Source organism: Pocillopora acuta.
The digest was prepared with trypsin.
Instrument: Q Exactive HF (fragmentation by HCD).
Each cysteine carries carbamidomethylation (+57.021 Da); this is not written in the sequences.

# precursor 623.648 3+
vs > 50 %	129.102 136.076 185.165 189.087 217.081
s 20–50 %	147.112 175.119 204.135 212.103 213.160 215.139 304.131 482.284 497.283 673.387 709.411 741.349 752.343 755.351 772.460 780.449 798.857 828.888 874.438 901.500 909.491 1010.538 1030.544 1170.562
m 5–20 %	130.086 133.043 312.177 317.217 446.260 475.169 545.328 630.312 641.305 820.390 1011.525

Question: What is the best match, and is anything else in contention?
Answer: IVGTAEQCTEANLGIHR
Assignment confidence: 99%

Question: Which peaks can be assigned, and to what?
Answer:
175.119 → y1 +R
312.177 → y2 +H
482.284 → y4 +GI
709.411 → y6 +NL
780.449 → y7 +A
909.491 → y8 +E
1010.538 → y9 +T
1170.562 → y10 +C
828.888 → y15(2+)
213.160 → b2 +IV
641.305 → y11-NH3(2+)
741.349 → y13-NH3(2+)
185.165 → a2
133.043 → immonium C(cam)

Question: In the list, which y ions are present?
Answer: y1, y2, y4, y6, y7, y8, y9, y10 and y15.